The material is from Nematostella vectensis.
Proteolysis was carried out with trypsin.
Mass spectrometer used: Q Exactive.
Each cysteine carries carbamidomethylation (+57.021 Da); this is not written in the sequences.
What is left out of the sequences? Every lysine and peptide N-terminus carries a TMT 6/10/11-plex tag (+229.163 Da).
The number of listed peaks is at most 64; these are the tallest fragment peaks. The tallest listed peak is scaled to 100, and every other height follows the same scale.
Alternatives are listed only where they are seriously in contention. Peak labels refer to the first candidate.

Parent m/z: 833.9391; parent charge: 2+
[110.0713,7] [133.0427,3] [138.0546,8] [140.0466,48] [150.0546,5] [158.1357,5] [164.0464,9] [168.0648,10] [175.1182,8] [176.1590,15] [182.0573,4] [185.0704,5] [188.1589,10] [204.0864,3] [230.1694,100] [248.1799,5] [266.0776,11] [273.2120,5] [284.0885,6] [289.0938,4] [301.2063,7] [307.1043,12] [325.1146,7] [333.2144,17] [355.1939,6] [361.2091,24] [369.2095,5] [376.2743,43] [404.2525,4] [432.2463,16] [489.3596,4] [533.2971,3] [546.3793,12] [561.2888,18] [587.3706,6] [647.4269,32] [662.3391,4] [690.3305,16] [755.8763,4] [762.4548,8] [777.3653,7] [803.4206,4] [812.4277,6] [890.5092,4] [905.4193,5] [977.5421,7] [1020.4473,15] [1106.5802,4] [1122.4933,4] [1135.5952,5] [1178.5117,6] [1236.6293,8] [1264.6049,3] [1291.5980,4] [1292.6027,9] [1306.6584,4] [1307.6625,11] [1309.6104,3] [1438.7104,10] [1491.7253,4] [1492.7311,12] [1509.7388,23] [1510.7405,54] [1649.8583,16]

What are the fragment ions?
376.27  y1 +K
489.36  y2 +I
546.38  y3 +G
647.43  y4 +T
762.45  y5 +D
890.51  y6 +Q
977.54  y7 +S
1106.58  y8 +E
1306.66  y10 +AE
361.21  b1 +M
432.25  b2 +A
561.29  b3 +E
690.33  b4 +E
777.37  b5 +S
905.42  b6 +Q
1020.45  b7 +D
1178.51  b9 +TG
1291.60  b10 +I
333.21  a1
404.25  a2
533.30  a3
662.34  a4
230.17  intact tag

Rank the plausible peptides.
MAEESQDTGIK (confidence 99%)

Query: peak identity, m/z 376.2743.
Assignment for m/z 376.2743: y1, i.e. the last residue (K), charge 1+.

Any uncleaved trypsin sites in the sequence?
No missed sites.